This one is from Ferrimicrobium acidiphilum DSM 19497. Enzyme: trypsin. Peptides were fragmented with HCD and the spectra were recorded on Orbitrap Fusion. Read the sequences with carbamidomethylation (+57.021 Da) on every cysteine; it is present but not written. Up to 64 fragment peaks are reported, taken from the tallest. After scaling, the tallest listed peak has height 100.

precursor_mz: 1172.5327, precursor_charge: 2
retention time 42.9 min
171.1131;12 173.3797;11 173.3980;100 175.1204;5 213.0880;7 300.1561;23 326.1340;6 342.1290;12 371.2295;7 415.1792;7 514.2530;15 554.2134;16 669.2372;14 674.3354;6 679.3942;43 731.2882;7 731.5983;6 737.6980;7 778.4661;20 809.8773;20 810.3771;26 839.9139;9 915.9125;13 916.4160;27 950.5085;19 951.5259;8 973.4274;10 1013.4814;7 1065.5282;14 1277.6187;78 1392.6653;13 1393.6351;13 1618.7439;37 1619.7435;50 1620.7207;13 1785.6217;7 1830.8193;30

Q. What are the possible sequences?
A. VAEVDPDPEDPDDGDVPFFLR
Estimated confidence: 99%

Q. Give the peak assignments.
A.
171.1131	b2
175.1204	y1
213.0880	DP internal
300.1561	b3
342.1290	DPE internal
514.2530	b5
554.2134	PDPED internal
669.2372	PEDPDD internal
679.3942	y5
778.4661	y6
809.8773	y14++
810.3771	y14++ 13C
915.9125	y16++
916.4160	y16++ 13C
950.5085	y8
973.4274	y17++
1065.5282	y9
1277.6187	y11
1618.7439	y14
1619.7435	y14 13C
1830.8193	y16